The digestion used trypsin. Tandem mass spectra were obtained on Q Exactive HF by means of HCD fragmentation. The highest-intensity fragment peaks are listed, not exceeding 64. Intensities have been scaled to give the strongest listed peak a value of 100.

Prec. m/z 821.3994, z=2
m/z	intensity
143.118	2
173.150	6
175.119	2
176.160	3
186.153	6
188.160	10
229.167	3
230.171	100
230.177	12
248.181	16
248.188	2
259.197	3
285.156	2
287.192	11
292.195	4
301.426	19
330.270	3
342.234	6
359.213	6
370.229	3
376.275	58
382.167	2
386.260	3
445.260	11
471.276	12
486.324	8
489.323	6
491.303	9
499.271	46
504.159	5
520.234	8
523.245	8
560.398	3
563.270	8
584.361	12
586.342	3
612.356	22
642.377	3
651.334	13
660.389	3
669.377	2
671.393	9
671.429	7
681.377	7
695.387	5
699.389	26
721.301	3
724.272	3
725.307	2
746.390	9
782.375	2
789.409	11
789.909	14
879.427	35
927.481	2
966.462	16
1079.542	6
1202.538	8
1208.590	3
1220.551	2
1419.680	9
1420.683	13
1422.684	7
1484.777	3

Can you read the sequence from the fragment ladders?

The neutral mass of the precursor (m/z 821.3994, 2+) is 1640.784 Da.

The y ladder begins at 19.018 (water plus a proton) and is read from the C-terminus:
y1 376.275: +357.257 = K(+229.16)
y2 491.303: +115.028 = D
y3 651.334: +160.031 = C(+57.02)
y4 782.375: +131.041 = M
y5 879.427: +97.052 = P
y6 966.462: +87.035 = S
y7 1079.542: +113.080 = L/I
y8 1208.590: +129.048 = E
End of the y ladder to MH+: 433.20 = possibly G + M(+15.99), after taking off the terminal +229.16

From a start of one proton (1.007), the b ions read from the N-terminal end:
b1 287.192: +286.185 = G with the terminal +229.16
b3 563.270: +276.078 = possibly E + M(+15.99)

Given the precursor mass, the b ion at 287.192 and the y ion at 1208.590 break bonds that are 147.02 apart: M(+15.99)

For the matched peptide, [TMT6plex]-GM[Oxidation]EISPMC[Carbamidomethyl]DK[TMT6plex], the calculated mass is 1640.798 Da. The steps do not tell L from I, so the letters chosen there are not shown by the ladders.

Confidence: fairly high, 90%
Fragment assignments:
- y1 +K[TMT6plex], 376.275
- y2 +D, 491.303
- y3 +C[Carbamidomethyl], 651.334
- y4 +M, 782.375
- y5 +P, 879.427
- y6 +S, 966.462
- y7 +I, 1079.542
- y8 +E, 1208.590
- b1 +[TMT6plex]-G, 287.192
- b3 +M[Oxidation]E, 563.270
- b2-CH4SO, 370.229
- b3-CH4SO, 499.271
- b4-CH4SO, 612.356
- b5-CH4SO, 699.389
- b7-CH4SO, 927.481
- b9-CH4SO, 1202.538
- a1, 259.197
- p-CH4SO++, 789.409
- int PMC[Carbamidomethyl]D, 504.159
- cleaved tag, 230.171
- p-CH4SO++ isotope, 789.909